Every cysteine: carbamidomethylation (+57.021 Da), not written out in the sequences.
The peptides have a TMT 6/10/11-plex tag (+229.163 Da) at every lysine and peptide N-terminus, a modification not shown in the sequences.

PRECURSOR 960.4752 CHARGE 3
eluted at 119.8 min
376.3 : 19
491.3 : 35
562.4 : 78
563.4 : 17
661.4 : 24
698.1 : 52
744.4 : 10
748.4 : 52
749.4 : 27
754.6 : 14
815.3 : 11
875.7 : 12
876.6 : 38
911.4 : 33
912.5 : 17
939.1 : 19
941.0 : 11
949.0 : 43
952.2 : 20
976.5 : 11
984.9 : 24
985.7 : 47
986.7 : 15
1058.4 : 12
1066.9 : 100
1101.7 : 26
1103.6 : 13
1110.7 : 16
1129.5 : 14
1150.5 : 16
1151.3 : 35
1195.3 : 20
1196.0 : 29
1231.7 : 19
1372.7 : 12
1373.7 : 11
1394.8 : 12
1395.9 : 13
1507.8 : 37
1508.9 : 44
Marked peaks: [(376.3, "y1 +K"), (491.3, "y2 +D"), (562.4, "y3 +A"), (661.4, "y4 +V"), (748.4, "y5 +S"), (911.4, "y6 +Y"), (1129.5, "y8 +M[Oxidation]A"), (1372.7, "y10 +NE"), (815.3, "b5"), (1103.6, "b7 +CQ"), (1231.7, "b8 +Q"), (1394.8, "b9 +Y"), (1507.8, "b10 +I"), (754.6, "b10(2+)"), (984.9, "b14(2+)"), (1066.9, "b15(2+) +Y"), (1195.3, "b18(2+) +SVA"), (1150.5, "b17-H2O(2+)"), (563.4, "y3 isotope"), (749.4, "y5 isotope"), (912.5, "y6 isotope"), (1373.7, "y10 isotope"), (1395.9, "b9 isotope")]
Sequence: LACQLCQQYINEM[Oxidation]AYSVADK, probability 99%
Matched intensity: 58%; Bonds covered: 12 of 19; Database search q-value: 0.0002; From protein: T-complex protein 1 subunit eta (PAPYR_10108, A0ABQ8U6R9); Protein's organism: Paratrimastix pyriformis

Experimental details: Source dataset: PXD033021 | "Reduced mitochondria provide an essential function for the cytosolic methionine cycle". This sample is of Paratrimastix pyriformis origin. For digestion, trypsin was used. The measurements used Orbitrap Fusion as the mass spectrometer and CID for fragmentation. Fragments were measured at unit resolution, so match them within 0.5 m/z.